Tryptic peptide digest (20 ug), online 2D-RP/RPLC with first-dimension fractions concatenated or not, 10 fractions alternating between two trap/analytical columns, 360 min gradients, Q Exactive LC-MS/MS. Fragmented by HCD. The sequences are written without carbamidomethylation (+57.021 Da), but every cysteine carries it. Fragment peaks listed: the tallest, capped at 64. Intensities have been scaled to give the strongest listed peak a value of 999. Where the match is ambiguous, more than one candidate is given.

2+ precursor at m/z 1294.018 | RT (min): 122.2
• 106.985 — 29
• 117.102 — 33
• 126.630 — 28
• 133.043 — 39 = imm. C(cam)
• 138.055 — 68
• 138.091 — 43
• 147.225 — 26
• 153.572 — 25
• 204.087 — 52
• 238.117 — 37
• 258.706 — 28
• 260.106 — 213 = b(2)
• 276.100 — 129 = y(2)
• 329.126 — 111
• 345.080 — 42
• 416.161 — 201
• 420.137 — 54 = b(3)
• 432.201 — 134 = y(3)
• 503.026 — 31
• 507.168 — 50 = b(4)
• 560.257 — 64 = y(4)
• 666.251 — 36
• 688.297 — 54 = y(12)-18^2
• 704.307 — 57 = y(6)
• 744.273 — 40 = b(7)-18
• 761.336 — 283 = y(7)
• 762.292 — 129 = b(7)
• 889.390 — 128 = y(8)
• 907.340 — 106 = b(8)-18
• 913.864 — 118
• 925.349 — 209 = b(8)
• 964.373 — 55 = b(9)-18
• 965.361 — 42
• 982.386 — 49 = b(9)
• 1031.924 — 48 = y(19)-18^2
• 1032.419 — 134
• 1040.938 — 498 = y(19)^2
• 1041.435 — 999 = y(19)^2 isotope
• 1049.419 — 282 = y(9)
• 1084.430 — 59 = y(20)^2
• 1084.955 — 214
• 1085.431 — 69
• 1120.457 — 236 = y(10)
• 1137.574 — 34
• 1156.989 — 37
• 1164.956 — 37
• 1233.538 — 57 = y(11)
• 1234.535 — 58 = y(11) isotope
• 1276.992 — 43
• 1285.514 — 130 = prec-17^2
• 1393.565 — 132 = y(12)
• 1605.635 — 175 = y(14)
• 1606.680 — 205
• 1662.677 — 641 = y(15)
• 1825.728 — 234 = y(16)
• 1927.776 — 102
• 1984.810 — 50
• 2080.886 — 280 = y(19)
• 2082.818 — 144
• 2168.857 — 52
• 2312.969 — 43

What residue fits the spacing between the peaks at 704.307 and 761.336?
The observed gap, 57.029, agrees with the residue mass of glycine (G), 57.021.

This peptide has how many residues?
Length: 23 residues.

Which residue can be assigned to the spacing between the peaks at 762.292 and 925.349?
With a residue mass of 163.063, tyrosine (Y) matches the gap of 163.057.

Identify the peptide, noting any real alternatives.
VCCSPGTYGPDCLACQGGSQRPC
Est. probability: 99%

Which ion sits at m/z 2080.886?
What appears at m/z 2080.886 is y(19), namely the last 19 residues (PGTYGPDCLACQGGSQRPC), charge 1+.